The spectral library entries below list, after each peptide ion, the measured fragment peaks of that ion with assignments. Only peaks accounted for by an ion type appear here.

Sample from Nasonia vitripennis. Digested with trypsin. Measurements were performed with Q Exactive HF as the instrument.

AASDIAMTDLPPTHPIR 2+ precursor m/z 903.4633
143.08 (rel. int. 11.0) <b(2)>
175.12 (rel. int. 8.5) <y(1)>
183.15 (rel. int. 10.1) <int(LP-28)>
211.14 (rel. int. 5.9) <int(LP)>
230.11 (rel. int. 2.9) <b(3)>
316.15 (rel. int. 2.4) <int(SDI)>
327.13 (rel. int. 6.8) <b(4)-18>
345.14 (rel. int. 29.0) <b(4)>
385.25 (rel. int. 23.7) <y(3)>
387.19 (rel. int. 9.5) <int(ASDI)>
430.23 (rel. int. 13.9) <a(5)>
440.21 (rel. int. 5.8) <b(5)-18>
458.22 (rel. int. 13.3) <b(5)>
501.26 (rel. int. 5.1) <a(6)>
511.25 (rel. int. 6.6) <b(6)-18>
522.31 (rel. int. 7.1) <y(4)>
529.26 (rel. int. 14.8) <b(6)>
660.30 (rel. int. 5.2) <b(7)>
720.41 (rel. int. 9.7) <y(6)>
817.47 (rel. int. 100.0) <y(7)>
858.37 (rel. int. 5.1) <b(9)-18>
876.37 (rel. int. 7.8) <b(9)>
930.55 (rel. int. 36.5) <y(8)>
1045.58 (rel. int. 17.3) <y(9)>
1146.62 (rel. int. 35.4) <y(10)>
1277.66 (rel. int. 32.0) <y(11)>
1348.70 (rel. int. 36.0) <y(12)>
Match probability: 0.99

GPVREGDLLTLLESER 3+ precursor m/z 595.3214
169.13 (rel. int. 19.2) <int(PV-28)>
175.12 (rel. int. 21.2) <y(1)>
187.14 (rel. int. 24.2) <int(LT-28)>
197.13 (rel. int. 18.7) <int(PV)>
215.14 (rel. int. 15.8) <int(LT)>
391.19 (rel. int. 28.6) <y(3)>
410.25 (rel. int. 6.8) <b(4)>
502.22 (rel. int. 8.4) <y(4)-18>
510.78 (rel. int. 8.2) <b(10)-18(2+)>
519.78 (rel. int. 9.8) <b(10)(2+)>
520.23 (rel. int. 62.5) <y(4)>
633.32 (rel. int. 100.0) <y(5)>
711.34 (rel. int. 35.3) <b(7)>
746.40 (rel. int. 42.1) <y(6)>
824.42 (rel. int. 55.4) <b(8)>
847.45 (rel. int. 57.9) <y(7)>
909.51 (rel. int. 10.6) <a(9)>
937.51 (rel. int. 22.8) <b(9)>
1020.54 (rel. int. 26.1) <b(10)-18>
1038.56 (rel. int. 17.4) <b(10)>
1151.64 (rel. int. 8.8) <b(11)>
Match probability: 0.99